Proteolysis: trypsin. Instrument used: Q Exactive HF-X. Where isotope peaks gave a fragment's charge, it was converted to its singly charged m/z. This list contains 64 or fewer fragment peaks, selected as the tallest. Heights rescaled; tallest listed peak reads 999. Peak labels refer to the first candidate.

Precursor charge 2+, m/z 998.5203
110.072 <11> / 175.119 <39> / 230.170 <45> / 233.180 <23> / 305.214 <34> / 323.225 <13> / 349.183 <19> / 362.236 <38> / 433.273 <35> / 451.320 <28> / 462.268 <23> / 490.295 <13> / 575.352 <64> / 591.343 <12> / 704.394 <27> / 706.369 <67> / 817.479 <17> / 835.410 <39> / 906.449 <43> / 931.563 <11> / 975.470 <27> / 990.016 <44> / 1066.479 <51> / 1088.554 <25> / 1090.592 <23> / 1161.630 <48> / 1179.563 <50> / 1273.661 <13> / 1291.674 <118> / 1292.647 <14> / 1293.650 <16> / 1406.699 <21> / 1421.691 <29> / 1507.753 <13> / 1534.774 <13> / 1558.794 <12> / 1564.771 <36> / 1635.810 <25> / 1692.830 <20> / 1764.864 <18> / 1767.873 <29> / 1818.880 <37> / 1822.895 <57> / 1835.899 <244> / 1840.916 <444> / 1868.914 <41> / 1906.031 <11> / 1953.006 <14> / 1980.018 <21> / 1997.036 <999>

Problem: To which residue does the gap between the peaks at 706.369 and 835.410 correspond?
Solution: The two peaks differ by 129.041; this matches glutamate (E), residue mass 129.043.

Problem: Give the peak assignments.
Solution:
b5: 706.369
y5: 575.352
b8: 1066.479
b9: 1179.563
y10: 1161.630
prec-NH3^2: 990.016
b7: 906.449
y1: 175.119
b6: 835.410
b1: 362.236
b2: 433.273
tag ion: 305.214
b11: 1421.691
y6: 704.394
y9: 1090.592
y4: 462.268
y3: 349.183
y7: 817.479
b10 13C: 1293.650
b10: 1292.647
b12: 1534.774
b3: 490.295
b4: 591.343

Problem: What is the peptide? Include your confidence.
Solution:
  (tmtpro)-GAGTDEAC(cam)LIEILSSR | 99%

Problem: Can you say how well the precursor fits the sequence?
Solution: Theoretical m/z 998.5206; mass error -0.3 ppm.

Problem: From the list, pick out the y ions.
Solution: y1, y3, y4, y5, y6, y7, y9 and y10.

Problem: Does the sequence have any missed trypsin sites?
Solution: Zero missed sites.

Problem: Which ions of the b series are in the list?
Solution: b1, b2, b3, b4, b5, b6, b7, b8, b9, b10, b11 and b12.